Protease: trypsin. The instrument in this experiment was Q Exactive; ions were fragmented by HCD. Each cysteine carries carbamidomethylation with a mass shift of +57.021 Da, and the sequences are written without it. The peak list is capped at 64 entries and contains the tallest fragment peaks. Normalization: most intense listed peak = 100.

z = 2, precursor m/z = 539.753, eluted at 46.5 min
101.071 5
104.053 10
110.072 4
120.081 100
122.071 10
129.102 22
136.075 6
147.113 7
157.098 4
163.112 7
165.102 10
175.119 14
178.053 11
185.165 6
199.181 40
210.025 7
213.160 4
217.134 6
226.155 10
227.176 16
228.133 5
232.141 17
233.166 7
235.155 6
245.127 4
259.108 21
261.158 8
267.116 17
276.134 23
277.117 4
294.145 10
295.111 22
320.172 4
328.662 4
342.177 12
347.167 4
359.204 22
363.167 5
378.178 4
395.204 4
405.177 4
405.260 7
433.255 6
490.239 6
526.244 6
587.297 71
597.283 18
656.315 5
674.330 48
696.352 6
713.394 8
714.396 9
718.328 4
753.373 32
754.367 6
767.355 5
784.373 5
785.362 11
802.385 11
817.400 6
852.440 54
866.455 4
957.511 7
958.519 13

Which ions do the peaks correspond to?
175.12 [y1], 359.20 [y3], 587.30 [y5], 674.33 [y6], 802.39 [y7], 277.12 [b2], 405.18 [b3], 245.13 [y2-NH3], 342.18 [y3-NH3], 656.32 [y6-H2O], 328.66 [y6-H2O^2], 784.37 [y7-H2O], 785.36 [y7-NH3], 259.11 [b2-H2O], 276.13 [internal FQ], 363.17 [internal FQS], 101.07 [Q immonium], 104.05 [M immonium], 120.08 [F immonium]

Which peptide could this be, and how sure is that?
- (ac)-SFQSPMPSR 0.99
Apparently also in the isolation window: IIVGVAMYGR, charge 2, m/z 539.81; its peaks: 227.18 [b2], 232.14 [y2], 395.20 [y3], 526.24 [y4], 597.28 [y5], 696.35 [y6], 753.37 [y7], 852.44 [y8]